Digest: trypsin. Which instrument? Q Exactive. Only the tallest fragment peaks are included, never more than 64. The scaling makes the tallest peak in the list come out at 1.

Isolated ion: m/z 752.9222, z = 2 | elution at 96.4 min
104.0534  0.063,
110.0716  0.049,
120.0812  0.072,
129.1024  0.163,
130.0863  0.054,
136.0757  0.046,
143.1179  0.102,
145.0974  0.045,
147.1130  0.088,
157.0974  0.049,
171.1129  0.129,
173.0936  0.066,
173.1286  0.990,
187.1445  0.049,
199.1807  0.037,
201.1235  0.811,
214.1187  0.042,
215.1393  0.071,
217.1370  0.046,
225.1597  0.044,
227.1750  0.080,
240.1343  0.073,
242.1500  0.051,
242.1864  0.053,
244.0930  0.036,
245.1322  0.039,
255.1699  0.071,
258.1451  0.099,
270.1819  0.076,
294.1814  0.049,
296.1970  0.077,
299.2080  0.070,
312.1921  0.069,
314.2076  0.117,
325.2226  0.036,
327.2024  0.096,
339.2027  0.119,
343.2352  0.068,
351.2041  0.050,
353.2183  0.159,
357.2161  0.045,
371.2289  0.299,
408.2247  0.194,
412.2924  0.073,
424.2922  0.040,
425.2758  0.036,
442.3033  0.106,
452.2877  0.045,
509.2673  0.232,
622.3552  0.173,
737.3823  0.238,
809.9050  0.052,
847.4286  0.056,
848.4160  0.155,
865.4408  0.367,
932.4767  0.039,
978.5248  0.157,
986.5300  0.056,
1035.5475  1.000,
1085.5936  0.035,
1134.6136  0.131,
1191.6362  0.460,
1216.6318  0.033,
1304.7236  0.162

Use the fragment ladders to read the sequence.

Precursor at m/z 752.9222 and 2+, hence neutral mass 1503.830 Da.

y fragments, read from the C-terminus, starting with one water and one proton (19.018):
y1 147.1130: +128.0952 = K
y2 294.1814: +147.0684 = F
y3 351.2041: +57.0227 = G
y4 408.2247: +57.0206 = G
y5 509.2673: +101.0426 = T
y6 622.3552: +113.0879 = L/I
y7 737.3823: +115.0271 = D
y8 865.4408: +128.0585 = Q
y9 978.5248: +113.0840 = L/I
y10 1035.5475: +57.0227 = G
y11 1134.6136: +99.0661 = V
y12 1191.6362: +57.0226 = G
y13 1304.7236: +113.0874 = L/I
Intact peptide (MH+) less the final y ion: 200.11 = perhaps L/I + S, or T + V (order unknown)

With a proton (1.007) as the starting point, the b ladder from the N-terminus reads:
b2 201.1235: +200.1162 = perhaps L/I + S, or T + V (order unknown)
b3 314.2076: +113.0841 = L/I
b4 371.2289: +57.0213 = G

The steps fix <200.1162>LGVGLQDLTGGFK, where a mass stands for residues that they leave open. Read L as L or I.

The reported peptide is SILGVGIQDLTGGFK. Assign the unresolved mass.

- SI: calculated 200.116, observed 200.1162
Whole peptide: calculated 1503.830 Da, measured 1503.830.

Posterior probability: 0.99
Assigned peaks: 120.0812: imm(F), 129.1024: y1-18, 130.0863: y1-17, 143.1179: internal-LG-28, 147.1130: y1, 157.0974: internal-GV, 171.1129: internal-LG, 173.1286: a2, 187.1445: internal-LT-28, 199.1807: internal-IL-28, 201.1235: b2, 214.1187: internal-GVG, 215.1393: internal-LT, 227.1750: internal-IL, 242.1500: internal-IQ, 244.0930: internal-QD, 270.1819: internal-LGV, 294.1814: y2, 296.1970: b3-18, 314.2076: b3, 327.2024: internal-LGVG, 343.2352: a4, 351.2041: y3, 353.2183: b4-18, 371.2289: b4, 408.2247: y4, 452.2877: b5-18, 509.2673: y5, 622.3552: y6, 737.3823: y7, 847.4286: y8-18, 848.4160: y8-17, 865.4408: y8, 978.5248: y9, 1035.5475: y10, 1134.6136: y11, 1191.6362: y12, 1304.7236: y13